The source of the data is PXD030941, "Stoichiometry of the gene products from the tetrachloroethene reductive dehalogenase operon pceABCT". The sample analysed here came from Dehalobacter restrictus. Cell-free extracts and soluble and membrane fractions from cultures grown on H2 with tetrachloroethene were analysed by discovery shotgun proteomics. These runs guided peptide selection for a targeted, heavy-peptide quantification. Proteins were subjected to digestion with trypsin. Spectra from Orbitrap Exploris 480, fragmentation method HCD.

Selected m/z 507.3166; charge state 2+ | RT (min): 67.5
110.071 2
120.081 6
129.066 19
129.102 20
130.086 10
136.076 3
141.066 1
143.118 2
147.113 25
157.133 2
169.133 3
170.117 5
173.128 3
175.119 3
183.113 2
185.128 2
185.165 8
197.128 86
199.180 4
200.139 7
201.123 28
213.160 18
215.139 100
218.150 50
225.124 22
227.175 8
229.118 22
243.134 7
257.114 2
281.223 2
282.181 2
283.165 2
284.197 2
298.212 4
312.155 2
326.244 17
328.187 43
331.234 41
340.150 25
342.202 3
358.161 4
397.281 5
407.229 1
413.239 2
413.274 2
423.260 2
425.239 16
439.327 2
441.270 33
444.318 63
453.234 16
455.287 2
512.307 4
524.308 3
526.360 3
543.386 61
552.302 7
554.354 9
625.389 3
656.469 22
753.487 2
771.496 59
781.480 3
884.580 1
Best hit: EIDLVLLAK, 0.99
Modifications: none | Elemental formula: C47H84N10O14 | Error: +1.8 ppm | Matched intensity: 79% | Bond coverage: 8 of 8 | From protein: Indolepyruvate oxidoreductase subunit IorA (iorA, A0A857DFS6) | Precursor neutral mass: 1012.619 Da | Residues whose order the peaks leave open: none
Peak identities:
y1-H2O+	129.102
y1-NH3+	130.086
y1+	147.113
internal-LA-CO	157.133
internal-LA	185.128
internal-LV-CO	185.165
internal-LL-CO	199.180
y2-H2O+	200.139
y2-NH3+	201.123
internal-LV	213.160
a2+	215.139
y2+	218.150
b2-H2O+	225.124
internal-LL	227.175
internal-ID	229.118
b2+	243.134
internal-LLA	298.212
internal-LVL	326.244
internal-DLV	328.187
y3+	331.234
b3-H2O+	340.150
internal-IDL	342.202
b3+	358.161
internal-VLLA	397.281
internal-LVLL	439.327
internal-IDLV	441.270
y4+	444.318
b4-H2O+	453.234
y5-NH3+	526.360
y5+	543.386
b5-H2O+	552.302
y6+	656.469
y7-H2O+	753.487
y7+	771.496
y8+	884.580